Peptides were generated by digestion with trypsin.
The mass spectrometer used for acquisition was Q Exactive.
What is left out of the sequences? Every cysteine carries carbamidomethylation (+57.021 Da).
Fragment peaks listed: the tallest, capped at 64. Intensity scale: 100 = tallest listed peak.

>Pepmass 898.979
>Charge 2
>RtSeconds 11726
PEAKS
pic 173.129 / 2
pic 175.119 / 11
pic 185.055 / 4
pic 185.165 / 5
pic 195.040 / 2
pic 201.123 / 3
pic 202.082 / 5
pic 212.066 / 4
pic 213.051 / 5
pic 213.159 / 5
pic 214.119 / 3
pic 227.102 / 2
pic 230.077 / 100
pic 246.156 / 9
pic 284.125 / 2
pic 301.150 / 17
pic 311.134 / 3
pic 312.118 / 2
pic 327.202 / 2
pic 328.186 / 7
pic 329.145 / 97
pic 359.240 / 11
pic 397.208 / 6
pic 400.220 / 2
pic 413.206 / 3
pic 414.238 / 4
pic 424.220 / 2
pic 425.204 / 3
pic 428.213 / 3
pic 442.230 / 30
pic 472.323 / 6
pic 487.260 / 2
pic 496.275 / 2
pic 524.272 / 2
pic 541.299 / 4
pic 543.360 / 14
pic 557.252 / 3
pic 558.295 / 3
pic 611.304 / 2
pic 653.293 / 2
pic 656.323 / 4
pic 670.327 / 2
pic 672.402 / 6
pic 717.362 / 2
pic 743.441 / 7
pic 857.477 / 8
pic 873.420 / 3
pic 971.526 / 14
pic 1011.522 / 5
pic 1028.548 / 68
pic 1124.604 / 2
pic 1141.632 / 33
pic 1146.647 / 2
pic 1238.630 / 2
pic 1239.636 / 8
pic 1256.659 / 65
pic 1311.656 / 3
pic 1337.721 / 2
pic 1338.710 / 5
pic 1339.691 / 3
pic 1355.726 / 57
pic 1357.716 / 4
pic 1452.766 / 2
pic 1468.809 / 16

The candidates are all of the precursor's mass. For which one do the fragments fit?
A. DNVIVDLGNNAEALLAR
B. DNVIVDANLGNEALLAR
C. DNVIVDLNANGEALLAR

It's A: DNVIVDLGNNAEALLAR. The b and y ions that match come to 19 for A, 16 for B and 16 for C.

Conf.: very high
Annotated peaks:
| m/z | ion |
|---|---|
| 175.119 | y1 |
| 185.165 | internal VI-CO |
| 202.082 | a2 |
| 212.066 | b2-H2O |
| 213.051 | b2-NH3 |
| 213.159 | internal VI |
| 214.119 | internal NV |
| 230.077 | b2 |
| 246.156 | y2 |
| 301.150 | a3 |
| 311.134 | b3-H2O |
| 312.118 | b3-NH3 |
| 327.202 | internal NVI |
| 328.186 | internal IVD |
| 329.145 | b3 |
| 359.240 | y3 |
| 424.220 | b4-H2O |
| 425.204 | b4-NH3 |
| 442.230 | b4 |
| 472.323 | y4 |
| 524.272 | b5-NH3 |
| 541.299 | b5 |
| 543.360 | y5 |
| 656.323 | b6 |
| 672.402 | y6 |
| 743.441 | y7 |
| 857.477 | y8 |
| 971.526 | y9 |
| 1011.522 | y10-NH3 |
| 1028.548 | y10 |
| 1124.604 | y11-NH3 |
| 1141.632 | y11 |
| 1239.636 | y12-NH3 |
| 1256.659 | y12 |
| 1337.721 | y13-H2O |
| 1338.710 | y13-NH3 |
| 1355.726 | y13 |
| 1468.809 | y14 |